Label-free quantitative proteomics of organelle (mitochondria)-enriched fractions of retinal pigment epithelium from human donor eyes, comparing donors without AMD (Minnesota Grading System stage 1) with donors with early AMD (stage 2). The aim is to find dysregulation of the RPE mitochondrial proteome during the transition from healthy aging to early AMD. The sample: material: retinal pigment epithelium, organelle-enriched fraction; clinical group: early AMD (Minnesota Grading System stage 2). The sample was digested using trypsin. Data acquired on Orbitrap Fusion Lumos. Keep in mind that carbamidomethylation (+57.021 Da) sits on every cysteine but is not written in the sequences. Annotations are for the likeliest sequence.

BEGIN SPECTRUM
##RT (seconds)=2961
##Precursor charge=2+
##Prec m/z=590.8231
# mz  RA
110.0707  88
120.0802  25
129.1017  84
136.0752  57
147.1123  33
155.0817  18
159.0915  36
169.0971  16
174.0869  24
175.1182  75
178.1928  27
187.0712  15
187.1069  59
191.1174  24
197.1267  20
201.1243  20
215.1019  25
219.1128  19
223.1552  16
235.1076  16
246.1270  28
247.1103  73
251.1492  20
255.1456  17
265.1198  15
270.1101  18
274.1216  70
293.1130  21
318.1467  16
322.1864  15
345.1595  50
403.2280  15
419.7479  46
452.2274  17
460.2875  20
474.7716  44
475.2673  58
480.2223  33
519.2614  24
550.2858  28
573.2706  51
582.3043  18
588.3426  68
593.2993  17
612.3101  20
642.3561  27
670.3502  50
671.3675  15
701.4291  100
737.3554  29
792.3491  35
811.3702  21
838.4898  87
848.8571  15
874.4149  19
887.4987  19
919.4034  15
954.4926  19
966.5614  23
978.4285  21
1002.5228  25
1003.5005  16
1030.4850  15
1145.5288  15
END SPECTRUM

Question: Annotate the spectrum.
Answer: imm H = 110.0707, y1 = 175.1182, a2 = 187.1069, b2 = 215.1019, y7^2+ = 419.7479, a4 = 452.2274, y4 = 460.2875, y8-H2O^2+ = 474.7716, y8-NH3^2+ = 475.2673, b4 = 480.2223, parent-NH3^2+ = 582.3043, y5 = 588.3426, b5 = 593.2993, y6 = 701.4291, y7 = 838.4898, y8 = 966.5614

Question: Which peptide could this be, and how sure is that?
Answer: DVQHLQTALR 99%

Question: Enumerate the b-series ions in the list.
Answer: b2, b4 and b5.